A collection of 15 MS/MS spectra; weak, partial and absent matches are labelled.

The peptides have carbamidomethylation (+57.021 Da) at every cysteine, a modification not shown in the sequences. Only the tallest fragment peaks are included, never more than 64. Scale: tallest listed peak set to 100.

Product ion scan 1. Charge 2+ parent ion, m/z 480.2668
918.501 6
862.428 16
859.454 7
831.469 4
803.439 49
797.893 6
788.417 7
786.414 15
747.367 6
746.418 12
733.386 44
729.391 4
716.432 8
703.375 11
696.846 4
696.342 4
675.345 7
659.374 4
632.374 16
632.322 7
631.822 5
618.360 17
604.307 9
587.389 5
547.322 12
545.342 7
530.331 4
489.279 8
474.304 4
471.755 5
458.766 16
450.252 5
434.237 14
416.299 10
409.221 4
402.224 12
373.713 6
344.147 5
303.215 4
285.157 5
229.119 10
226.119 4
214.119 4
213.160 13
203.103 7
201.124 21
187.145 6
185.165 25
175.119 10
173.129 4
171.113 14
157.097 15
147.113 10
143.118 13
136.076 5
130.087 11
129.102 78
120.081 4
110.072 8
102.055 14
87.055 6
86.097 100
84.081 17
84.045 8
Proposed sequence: (ac)-LGNSEIRK selected as M+1 [very likely]
Formula: C40H71N13O14 | Calculated mass: 957.5243 Da | Cleavages seen: 7 of 7 | Order not fixed by the main ion series: none
Peak identities: imm(E-18) 84.045; imm(K-17) 84.081; imm(L/I) 86.097; imm(N) 87.055; imm(E) 102.055; y1-18 129.102; y1-17 130.087; y1 147.113; y2 303.215; y6(2+) 373.713; y7(2+) 402.224; y3 416.299; y4 545.342; y5 632.374; y6-17 729.391; y6 746.418; y7-17 786.414; y7 803.439

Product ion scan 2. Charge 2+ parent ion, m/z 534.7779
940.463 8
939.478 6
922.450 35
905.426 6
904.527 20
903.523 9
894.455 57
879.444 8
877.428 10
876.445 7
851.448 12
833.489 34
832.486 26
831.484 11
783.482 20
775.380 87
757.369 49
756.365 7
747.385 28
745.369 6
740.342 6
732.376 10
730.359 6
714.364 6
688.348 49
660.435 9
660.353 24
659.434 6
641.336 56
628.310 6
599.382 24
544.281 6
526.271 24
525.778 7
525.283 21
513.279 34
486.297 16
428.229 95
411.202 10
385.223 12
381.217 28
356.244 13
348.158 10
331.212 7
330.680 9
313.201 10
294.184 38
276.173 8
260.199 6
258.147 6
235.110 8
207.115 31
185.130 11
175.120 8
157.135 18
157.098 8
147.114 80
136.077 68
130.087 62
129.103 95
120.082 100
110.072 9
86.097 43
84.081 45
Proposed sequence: unidentified

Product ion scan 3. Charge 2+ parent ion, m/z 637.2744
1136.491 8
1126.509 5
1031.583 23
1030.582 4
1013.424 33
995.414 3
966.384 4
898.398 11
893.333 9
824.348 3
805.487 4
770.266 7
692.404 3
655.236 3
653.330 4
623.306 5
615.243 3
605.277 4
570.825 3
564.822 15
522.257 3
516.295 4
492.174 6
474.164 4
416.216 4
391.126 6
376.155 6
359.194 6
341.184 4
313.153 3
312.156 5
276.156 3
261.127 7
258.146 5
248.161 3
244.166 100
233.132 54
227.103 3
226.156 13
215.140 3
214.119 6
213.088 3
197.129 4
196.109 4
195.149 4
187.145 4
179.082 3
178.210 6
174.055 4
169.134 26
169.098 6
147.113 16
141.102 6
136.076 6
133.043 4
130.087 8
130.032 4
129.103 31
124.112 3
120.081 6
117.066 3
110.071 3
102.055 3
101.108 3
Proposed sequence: none found

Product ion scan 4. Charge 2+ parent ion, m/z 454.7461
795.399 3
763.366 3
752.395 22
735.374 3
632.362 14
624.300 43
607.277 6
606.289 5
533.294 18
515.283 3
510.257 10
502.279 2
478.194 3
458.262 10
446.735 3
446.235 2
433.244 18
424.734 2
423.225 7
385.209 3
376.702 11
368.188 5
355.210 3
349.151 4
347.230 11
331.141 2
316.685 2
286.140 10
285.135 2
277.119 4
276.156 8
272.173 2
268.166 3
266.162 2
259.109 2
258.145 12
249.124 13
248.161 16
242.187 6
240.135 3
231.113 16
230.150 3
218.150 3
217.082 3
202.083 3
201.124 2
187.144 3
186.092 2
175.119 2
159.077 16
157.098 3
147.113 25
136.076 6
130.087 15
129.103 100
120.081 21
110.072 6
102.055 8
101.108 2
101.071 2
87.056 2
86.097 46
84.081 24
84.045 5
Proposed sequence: KNRFN(deam)TK [likely] / KN(deam)RFNTK [long shot]
Same sequence; the site is what is uncertain.
Peak identities (best match): imm(K-17) 84.081; imm(N) 87.056; a1 101.108; imm(F) 120.081; y1-18 129.103; y1-17 130.087; y1 147.113; y2-18 230.150; y2 248.161; prec-17(2+) 446.235; y4 510.257; y6-17 763.366

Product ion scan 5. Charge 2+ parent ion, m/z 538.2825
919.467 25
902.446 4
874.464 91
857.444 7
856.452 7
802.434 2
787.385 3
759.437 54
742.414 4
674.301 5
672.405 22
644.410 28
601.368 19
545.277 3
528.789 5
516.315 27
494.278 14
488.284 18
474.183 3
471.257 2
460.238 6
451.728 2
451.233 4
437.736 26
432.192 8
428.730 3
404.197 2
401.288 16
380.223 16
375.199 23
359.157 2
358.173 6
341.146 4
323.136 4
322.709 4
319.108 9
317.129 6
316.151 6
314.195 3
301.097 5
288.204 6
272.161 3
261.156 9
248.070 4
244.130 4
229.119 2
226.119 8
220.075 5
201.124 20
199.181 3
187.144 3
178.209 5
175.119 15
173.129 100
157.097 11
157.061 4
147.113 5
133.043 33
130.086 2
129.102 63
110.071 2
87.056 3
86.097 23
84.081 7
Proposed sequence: GVCSALINNK [near certain]
Formula: C44H78N14O15S | Calculated mass: 1074.5492 Da | Cleavages seen: 8 of 9 | Order not fixed by the main ion series: G1-V2
Peak identities: imm(K-17) 84.081; imm(L/I) 86.097; imm(N) 87.056; a2 129.102; y1-17 130.086; imm(C(cam)) 133.043; y1 147.113; b2 157.097; y2-17 244.130; y2 261.156; int. SAL 272.161; int. CSA-18 301.097; b3 317.129; int. CSA 319.108; y3-17 358.173; y3 375.199; y7(2+) 380.223; int. CSAL 432.192; y8-18(2+) 451.233; y8-17(2+) 451.728; y8(2+) 460.238; y4-17 471.257; y4 488.284; y5 601.368; y6 672.405; y7-17 742.414; y7 759.437; y8-17 902.446; y8 919.467

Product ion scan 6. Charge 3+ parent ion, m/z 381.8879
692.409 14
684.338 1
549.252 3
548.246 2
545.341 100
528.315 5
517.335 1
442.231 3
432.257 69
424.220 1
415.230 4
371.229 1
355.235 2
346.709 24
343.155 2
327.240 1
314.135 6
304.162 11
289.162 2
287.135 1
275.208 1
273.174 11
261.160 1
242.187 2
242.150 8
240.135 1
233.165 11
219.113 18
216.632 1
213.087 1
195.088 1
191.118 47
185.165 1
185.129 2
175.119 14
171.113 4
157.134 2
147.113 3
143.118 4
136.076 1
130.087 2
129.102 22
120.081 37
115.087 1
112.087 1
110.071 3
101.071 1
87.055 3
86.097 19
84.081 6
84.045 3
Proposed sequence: (ac)-NTLNILKER selected as M+1 [likely] / (ac)-NTLN(deam)ILKER [long shot] / (ac)-N(deam)TLNILKER [long shot]
Peak identities (best match): imm(E-18) 84.045; imm(K-17) 84.081; imm(L/I) 86.097; imm(N) 87.055; imm(R-17) 112.087; y1 175.119; y3(2+) 216.632; int. LK 242.187; y4(2+) 273.174; y2-17 287.135; y2 304.162; int. LKE 371.229; y3-17 415.230; y3 432.257; y4-17 528.315; y4 545.341

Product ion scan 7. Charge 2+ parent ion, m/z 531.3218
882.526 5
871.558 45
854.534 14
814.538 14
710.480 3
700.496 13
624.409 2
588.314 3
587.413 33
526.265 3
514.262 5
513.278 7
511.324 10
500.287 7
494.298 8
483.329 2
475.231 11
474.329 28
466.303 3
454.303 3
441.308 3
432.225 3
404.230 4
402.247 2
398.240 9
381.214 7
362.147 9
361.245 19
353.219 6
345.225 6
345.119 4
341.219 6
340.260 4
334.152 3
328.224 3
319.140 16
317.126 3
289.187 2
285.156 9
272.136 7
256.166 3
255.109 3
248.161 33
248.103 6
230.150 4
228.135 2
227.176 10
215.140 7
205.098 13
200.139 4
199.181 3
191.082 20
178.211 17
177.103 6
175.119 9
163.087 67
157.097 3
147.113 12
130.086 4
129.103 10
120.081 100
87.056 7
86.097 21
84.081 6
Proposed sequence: (ac)-FGNLILITK selected as M+1 [very likely]
Formula: C51H85N11O13 | Calculated mass: 1059.6328 Da | Cleavages seen: 8 of 8 | Order not fixed by the main ion series: none
Peak identities: imm(K-17) 84.081; imm(L/I) 86.097; imm(N) 87.056; imm(F) 120.081; y1-18 129.103; y1-17 130.086; y1 147.113; int. LI-28 199.181; int. NL-28 200.139; int. IT 215.140; int. LI 227.176; int. NL 228.135; y2-18 230.150; y2 248.161; int. GNL 285.156; int. LIT 328.224; int. LIL 340.260; int. NLI 341.219; y3 361.245; int. GNLI 398.240; int. ILIT 441.308; int. NLIL 454.303; y4 474.329; y5 587.413; y6 700.496; y7 814.538; y8-17 854.534; y8 871.558

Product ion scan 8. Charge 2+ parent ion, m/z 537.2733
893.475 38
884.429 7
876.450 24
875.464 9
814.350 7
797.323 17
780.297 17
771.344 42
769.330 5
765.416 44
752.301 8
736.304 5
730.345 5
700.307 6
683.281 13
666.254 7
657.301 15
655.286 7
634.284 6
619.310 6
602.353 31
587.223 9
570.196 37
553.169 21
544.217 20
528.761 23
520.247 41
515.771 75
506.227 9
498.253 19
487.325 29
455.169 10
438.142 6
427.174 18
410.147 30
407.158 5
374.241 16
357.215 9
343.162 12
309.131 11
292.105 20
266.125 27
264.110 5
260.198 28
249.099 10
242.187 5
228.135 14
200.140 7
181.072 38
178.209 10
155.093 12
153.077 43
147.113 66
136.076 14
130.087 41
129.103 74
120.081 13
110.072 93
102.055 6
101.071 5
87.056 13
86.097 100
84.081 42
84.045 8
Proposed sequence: (ac)-HQYDLNIK selected as M+1 [very likely]
Formula: C48H73N13O15 | Calculated mass: 1071.5349 Da | Cleavages seen: 7 of 7 | Order not fixed by the main ion series: none
Peak identities: imm(Q-17) 84.045; imm(K-17) 84.081; imm(L/I) 86.097; imm(N) 87.056; imm(Q) 101.071; imm(H) 110.072; y1-18 129.103; y1-17 130.087; imm(Y) 136.076; y1 147.113; y2-18 242.187; y2 260.198; int. DLN 343.162; y3-17 357.215; y3 374.241; int. QYD 407.158; y4 487.325; int. YDLN 506.227; int. QYDL 520.247; y5 602.353; y6 765.416; y7-18 875.464; y7-17 876.450; y7 893.475

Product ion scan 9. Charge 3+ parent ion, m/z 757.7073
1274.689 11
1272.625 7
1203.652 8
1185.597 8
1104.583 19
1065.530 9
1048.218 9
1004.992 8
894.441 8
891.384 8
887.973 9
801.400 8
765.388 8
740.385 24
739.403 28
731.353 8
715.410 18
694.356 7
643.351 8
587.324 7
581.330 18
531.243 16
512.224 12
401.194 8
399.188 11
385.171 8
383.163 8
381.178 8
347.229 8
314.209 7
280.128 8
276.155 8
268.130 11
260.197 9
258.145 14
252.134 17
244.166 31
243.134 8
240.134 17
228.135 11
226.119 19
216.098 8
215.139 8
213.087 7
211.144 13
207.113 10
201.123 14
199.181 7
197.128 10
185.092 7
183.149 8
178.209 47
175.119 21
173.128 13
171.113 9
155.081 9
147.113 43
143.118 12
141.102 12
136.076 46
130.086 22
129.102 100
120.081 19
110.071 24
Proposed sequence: unassigned

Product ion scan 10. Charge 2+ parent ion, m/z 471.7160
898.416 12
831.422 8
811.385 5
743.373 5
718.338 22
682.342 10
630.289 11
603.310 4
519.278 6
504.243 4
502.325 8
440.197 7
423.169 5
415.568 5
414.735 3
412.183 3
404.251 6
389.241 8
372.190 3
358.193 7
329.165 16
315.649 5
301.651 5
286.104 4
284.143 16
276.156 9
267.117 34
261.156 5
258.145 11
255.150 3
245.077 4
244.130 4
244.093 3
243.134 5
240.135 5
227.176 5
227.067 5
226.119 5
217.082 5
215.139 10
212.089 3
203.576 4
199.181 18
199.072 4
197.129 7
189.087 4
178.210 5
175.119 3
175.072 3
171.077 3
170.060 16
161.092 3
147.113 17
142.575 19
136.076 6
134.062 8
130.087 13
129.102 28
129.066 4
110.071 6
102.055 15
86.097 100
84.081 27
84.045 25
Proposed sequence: (ac)-SEYDKEK selected as M+2 [very likely]
Formula: C40H61N9O17 | Calculated mass: 939.4185 Da | Cleavages seen: 6 of 6 | Order not fixed by the main ion series: none
Peak identities: imm(E-18) 84.045; imm(K-17) 84.081; a1 102.055; y1-18 129.102; y1-17 130.087; imm(Y) 136.076; y1 147.113; y2-18 258.145; y2 276.156; y3 404.251; y4 519.278; y5 682.342; y6 811.385

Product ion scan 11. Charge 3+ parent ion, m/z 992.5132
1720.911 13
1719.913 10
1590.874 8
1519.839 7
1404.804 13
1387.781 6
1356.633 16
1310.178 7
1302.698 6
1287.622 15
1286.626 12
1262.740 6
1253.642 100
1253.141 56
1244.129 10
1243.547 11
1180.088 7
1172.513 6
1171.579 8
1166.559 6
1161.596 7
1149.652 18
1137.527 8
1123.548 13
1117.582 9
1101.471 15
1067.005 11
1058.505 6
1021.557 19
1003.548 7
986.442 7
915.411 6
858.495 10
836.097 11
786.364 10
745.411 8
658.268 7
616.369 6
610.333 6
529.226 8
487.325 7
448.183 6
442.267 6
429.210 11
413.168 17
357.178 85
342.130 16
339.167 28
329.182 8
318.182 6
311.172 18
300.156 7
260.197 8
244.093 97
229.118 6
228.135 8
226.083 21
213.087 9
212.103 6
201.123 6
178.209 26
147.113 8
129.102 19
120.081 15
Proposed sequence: ENLIPSTN(deam)EEKEADAAIKYLEENILK [likely] / ENLIPSTNEEKEADAAIKYLEENILK selected as M+1 [long shot]
A deamidated peptide is hard to tell from a heavier isotope of the unmodified one.
Peak identities (best match): y1-18 129.102; y1 147.113; b2-18 226.083; int. NL 228.135; b2 244.093; y2 260.197; a3 329.182; b3-18 339.167; b3 357.178; y4 487.325; y5 616.369; y6 745.411; b14(2+) 786.364; y7 858.495; y8-18 1003.548; y8 1021.557; y9 1149.652; y20(2+) 1161.596; b21-18(2+) 1171.579; y22(2+) 1253.642; y10 1262.740; y23(2+) 1310.178; y12-17 1387.781; y12 1404.804; y13 1519.839; y14 1590.874; y15 1719.913; y15 M+1 1720.911

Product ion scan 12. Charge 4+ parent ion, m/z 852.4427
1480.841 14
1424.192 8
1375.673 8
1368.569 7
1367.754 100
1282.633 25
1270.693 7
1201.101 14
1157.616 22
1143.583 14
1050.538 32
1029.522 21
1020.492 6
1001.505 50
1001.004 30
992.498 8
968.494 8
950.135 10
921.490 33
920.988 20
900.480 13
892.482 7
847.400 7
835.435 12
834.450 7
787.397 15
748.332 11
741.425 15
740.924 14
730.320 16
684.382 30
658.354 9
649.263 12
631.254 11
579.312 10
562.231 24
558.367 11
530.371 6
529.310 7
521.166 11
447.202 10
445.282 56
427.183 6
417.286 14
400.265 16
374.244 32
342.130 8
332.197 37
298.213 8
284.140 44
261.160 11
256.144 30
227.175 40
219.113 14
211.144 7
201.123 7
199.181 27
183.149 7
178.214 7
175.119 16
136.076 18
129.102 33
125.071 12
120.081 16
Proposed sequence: ILFAIPWYDSVVCGSTDIPIKEIEEEPKR selected as M+2 [near certain]
Formula: C156H242N36O47S | Calculated mass: 3403.7374 Da | Cleavages seen: 23 of 28 | Order not fixed by the main ion series: S10-V11, S15-D17, P27-K28
Peak identities: imm(F) 120.081; imm(Y) 136.076; y1 175.119; int. IP-28 183.149; a2 199.181; int. IP 211.144; int. FA 219.113; b2 227.175; int. PW-28 256.144; int. LF 261.160; int. PW 284.140; int. LFA 332.197; b3 374.244; y3 400.265; a4 417.286; b4 445.282; int. PWY 447.202; y4 529.310; a5 530.371; b5 558.367; int. PWYD 562.231; y9(2+) 579.312; int. PWYDS 649.263; y5 658.354; y11(2+) 684.382; y12(2+) 740.924; y12(2+) M+1 741.425; int. PWYDSV 748.332; y6 787.397; y15(2+) 892.482; y7 900.480; y16(2+) 920.988; y16(2+) M+1 921.490; y17-17(2+) 992.498; y17(2+) 1001.004; y17(2+) M+1 1001.505; y8 1029.522; y18(2+) 1050.538; y20(2+) 1143.583; y9 1157.616; y21(2+) 1201.101; y10 1270.693; y22(2+) 1282.633; y11 1367.754; y23(2+) 1375.673; y24(2+) 1424.192; y12 1480.841

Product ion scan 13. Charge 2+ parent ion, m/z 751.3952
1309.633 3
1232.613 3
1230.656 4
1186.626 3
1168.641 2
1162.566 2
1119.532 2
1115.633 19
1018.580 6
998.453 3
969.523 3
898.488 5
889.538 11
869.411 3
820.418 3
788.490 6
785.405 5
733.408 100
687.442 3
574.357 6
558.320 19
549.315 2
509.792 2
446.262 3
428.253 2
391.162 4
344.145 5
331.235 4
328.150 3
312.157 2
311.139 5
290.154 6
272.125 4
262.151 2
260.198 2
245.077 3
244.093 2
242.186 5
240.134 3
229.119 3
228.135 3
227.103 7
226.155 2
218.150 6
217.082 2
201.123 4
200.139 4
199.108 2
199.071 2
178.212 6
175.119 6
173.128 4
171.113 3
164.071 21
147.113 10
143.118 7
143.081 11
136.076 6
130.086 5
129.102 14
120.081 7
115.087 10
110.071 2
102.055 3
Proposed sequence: (ac)-VEDPETTIKDIAK selected as M+1 [near certain]
Formula: C65H109N15O25 | Calculated mass: 1499.7719 Da | Cleavages seen: 11 of 12 | Order not fixed by the main ion series: V1-E2
Peak identities: imm(E) 102.055; y1-18 129.102; y1-17 130.086; y1 147.113; y2-18 200.139; y2-17 201.123; y2 218.150; int. PET 328.150; y3 331.235; y4-18 428.253; y4 446.262; y9(2+) 509.792; y10-18(2+) 549.315; y10(2+) 558.320; y5 574.357; y6 687.442; y7 788.490; y8 889.538; y9 1018.580; y10 1115.633; y11 1230.656

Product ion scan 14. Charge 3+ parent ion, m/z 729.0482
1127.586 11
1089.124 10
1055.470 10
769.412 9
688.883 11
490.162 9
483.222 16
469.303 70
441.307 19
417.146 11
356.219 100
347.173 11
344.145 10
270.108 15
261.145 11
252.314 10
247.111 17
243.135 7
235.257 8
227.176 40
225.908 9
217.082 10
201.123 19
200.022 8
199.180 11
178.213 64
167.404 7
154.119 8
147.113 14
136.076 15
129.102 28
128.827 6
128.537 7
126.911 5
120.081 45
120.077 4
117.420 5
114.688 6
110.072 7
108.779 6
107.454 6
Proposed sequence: none found

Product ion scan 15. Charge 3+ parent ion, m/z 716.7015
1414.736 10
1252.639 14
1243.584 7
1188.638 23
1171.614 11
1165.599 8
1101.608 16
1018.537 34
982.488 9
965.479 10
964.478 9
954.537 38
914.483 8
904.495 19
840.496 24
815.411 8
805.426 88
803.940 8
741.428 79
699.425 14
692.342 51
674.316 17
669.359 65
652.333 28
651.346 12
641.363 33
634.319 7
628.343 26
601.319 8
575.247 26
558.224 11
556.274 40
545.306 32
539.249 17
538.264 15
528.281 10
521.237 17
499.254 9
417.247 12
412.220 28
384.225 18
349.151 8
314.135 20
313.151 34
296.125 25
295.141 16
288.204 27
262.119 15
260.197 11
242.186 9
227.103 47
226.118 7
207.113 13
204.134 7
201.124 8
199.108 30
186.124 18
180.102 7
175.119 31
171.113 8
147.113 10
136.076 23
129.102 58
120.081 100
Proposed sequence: PTNVSGIPESFNVLM(ox)QELR selected as M+1 [near certain]
Formula: C93H151N25O31S | Calculated mass: 2146.0729 Da | Cleavages seen: 16 of 18 | Order not fixed by the main ion series: P1-T2, P8-E9
Peak identities: imm(F) 120.081; a2 171.113; y1 175.119; b2 199.108; int. PE 227.103; int. FN 262.119; y2 288.204; b3-18 295.141; b3-17 296.125; b3 313.151; int. PES 314.135; int. SFN 349.151; a4 384.225; b4 412.220; y3 417.247; b5 499.254; y4-17 528.281; b6-18 538.264; b6-17 539.249; y4 545.306; b6 556.274; int. PESFN 575.247; y5-64 628.343; a7 641.363; b7-18 651.346; b7-17 652.333; b7 669.359; int. PESFNV 674.316; y5 692.342; y6-64 741.428; y6 805.426; y7-64 840.496; y7 904.495; y8-64 954.537; b10-18 964.478; b10-18 M+1 965.479; b10 982.488; y8 1018.537; y9-64 1101.608; y9 1165.599; y10-64 1188.638; y10 1252.639; y12-64 1414.736

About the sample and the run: The sample comes from Borreliella burgdorferi.